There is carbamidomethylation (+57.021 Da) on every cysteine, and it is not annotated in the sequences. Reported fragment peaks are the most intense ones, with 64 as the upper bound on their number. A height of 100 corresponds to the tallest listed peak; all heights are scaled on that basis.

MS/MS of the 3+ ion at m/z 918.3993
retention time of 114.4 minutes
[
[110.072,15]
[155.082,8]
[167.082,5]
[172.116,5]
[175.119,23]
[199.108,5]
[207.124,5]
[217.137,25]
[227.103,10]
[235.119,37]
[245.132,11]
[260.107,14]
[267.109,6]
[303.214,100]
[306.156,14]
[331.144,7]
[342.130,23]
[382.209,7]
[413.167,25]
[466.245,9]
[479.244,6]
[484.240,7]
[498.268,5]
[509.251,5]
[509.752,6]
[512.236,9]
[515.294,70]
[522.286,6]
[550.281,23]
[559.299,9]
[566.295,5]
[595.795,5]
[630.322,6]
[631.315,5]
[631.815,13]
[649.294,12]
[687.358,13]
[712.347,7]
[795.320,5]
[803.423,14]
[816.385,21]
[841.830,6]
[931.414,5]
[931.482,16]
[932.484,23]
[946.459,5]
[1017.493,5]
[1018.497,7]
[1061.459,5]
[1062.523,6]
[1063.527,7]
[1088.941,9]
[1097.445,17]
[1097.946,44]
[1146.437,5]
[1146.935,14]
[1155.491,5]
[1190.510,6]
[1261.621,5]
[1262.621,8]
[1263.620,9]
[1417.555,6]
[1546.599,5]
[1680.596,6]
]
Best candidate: MLPHAPGVQMQAIPEDAVHEDS[Phospho]GDE (confidence 75%)
Fragment annotation: 245.132 b2 +ML, 479.244 b4 +PH, 550.281 b5 +A, 803.423 b8 +PGV, 931.482 b9 +Q, 466.245 b9^2, 1062.523 b10 +M, 595.795 b11^2 +Q, 1261.621 b12 +A, 631.315 b12^2, 217.137 a2, 522.286 a5, 110.072 immonium H, 1063.527 b10+i, 1262.621 b12+i, 1263.620 b12+2i

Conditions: Sample organism: Mus musculus. Enzyme: trypsin. Acquisition instrument: LTQ Orbitrap Elite.